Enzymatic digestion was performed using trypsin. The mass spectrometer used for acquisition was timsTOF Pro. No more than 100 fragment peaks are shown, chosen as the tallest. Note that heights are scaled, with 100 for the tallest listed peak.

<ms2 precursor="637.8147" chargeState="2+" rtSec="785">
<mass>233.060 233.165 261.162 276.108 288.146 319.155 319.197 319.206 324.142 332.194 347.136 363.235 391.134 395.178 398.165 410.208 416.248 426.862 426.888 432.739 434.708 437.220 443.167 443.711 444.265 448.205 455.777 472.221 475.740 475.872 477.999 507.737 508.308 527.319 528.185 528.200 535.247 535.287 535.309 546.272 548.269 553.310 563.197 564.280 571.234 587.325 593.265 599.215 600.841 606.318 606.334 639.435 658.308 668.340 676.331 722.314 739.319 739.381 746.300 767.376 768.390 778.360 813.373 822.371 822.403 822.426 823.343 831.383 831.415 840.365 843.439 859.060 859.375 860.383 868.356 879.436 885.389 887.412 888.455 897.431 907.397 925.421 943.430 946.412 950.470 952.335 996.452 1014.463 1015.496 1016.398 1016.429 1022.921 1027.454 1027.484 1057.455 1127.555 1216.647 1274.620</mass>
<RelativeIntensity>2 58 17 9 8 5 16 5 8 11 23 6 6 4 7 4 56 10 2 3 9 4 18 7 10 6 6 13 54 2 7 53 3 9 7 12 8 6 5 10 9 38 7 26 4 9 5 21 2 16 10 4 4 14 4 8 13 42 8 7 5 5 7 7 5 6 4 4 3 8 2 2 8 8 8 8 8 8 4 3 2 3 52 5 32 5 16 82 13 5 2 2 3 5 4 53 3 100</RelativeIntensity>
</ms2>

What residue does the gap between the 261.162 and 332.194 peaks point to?
The gap comes to 71.032. The residue that fits is alanine (A), residue mass 71.037.

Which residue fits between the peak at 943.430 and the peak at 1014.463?
Delta = 71.033; match: alanine (A) (residue mass 71.037).

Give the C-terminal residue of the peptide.
The residue is lysine (K).

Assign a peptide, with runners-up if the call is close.
FIAGM[Oxidation]ADHPATK
Match probability: 99%

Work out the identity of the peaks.
1274.620: precursor
1014.463: y10
233.165: a2
416.248: y4
475.740: y10-CH4SO++
507.737: y10++
1127.555: y11
943.430: y9
739.381: y7
553.310: y5
950.470: y10-CH4SO
564.280: y11++
347.136: internal AGM[Oxidation]A
261.162: b2
319.197: y3
996.452: y10-H2O
668.340: y6
472.221: y9++
332.194: b3
434.708: y8-H2O++
859.375: b8
860.383: b8 isotope
722.314: b7
879.436: y9-CH4SO
443.711: y8++
535.309: y5-H2O
831.383: a8
925.421: y9-H2O
1027.454: b10

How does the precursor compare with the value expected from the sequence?
Since the calculated m/z is 637.8135, the error works out to +1.8 ppm.